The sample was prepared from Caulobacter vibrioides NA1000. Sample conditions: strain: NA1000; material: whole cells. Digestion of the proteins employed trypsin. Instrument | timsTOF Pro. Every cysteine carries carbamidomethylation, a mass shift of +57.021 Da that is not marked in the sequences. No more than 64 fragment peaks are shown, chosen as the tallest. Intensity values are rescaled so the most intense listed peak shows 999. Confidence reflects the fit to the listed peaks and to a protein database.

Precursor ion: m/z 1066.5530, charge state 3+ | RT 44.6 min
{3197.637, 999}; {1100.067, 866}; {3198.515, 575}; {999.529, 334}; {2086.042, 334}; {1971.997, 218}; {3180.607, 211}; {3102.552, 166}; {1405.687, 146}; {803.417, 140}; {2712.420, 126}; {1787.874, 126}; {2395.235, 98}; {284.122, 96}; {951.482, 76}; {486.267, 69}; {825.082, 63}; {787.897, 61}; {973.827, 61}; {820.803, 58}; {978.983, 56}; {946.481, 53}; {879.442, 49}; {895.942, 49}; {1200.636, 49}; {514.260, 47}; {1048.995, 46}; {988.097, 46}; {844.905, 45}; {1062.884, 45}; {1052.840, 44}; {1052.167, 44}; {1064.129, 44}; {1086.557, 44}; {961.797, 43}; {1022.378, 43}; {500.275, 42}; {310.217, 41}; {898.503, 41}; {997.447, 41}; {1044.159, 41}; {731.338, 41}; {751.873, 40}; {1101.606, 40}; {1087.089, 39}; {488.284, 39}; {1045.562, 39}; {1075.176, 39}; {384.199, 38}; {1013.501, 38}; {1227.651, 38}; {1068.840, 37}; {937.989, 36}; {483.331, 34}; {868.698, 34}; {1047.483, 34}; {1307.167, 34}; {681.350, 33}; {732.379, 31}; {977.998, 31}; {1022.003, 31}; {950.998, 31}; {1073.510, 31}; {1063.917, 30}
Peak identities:
284.122 internal PAD
486.267 y_4
500.275 y_9^2
732.379 y_6
751.873 b_14^2
803.417 y_7
844.905 b_16^2
950.998 b_18^2
977.998 b_19-NH3^2
999.529 y_9
1100.067 b_21^2
1307.167 b_25^2
1405.687 b_13
1787.874 b_17
1971.997 b_19
2086.042 b_20
2395.235 b_23
2712.420 b_26
3197.637 parent
Best match: TPLVDNIHCVNAAPADVLANIPVAM(+15.99)VPVDR (probable, 90%)
Formula: C139H229N39O43S2
Calculated monoisotopic mass: 3196.6373 Da
Source protein: D-xylose 1-dehydrogenase (CCNA_03279, A0A0H3CBY5)
Neutral mass: 3196.637 Da